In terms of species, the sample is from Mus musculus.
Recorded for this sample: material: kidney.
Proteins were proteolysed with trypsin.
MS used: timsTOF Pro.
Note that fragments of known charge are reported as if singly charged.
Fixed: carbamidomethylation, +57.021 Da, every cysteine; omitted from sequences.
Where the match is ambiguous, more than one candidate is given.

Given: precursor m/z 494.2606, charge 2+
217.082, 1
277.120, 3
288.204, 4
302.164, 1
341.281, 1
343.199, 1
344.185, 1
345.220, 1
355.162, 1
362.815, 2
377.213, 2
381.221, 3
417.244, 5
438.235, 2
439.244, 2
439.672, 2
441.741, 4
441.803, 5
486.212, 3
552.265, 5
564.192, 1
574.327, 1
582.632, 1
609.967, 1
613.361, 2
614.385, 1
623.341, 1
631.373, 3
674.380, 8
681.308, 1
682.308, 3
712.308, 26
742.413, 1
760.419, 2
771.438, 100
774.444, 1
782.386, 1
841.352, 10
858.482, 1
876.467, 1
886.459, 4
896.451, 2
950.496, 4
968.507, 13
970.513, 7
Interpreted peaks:
217.08,b2
345.22,y3
377.21,y6-18^2
674.38,y5
771.44,y6
886.46,y7
Top candidate: TDPK(hib)DVAR (fairly confident)
Calculated mass: 986.5033 Da
Matched intensity: 47%
Backbone bonds with an ion: 4 of 7
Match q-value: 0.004
Protein match: Phosphoenolpyruvate carboxykinase [GTP], mitochondrial (Pck2, Q8BH04)
Residues: 97-104
Precursor neutral mass: 986.507 Da
Residues the ladder does not order: K4-D5, V6-R8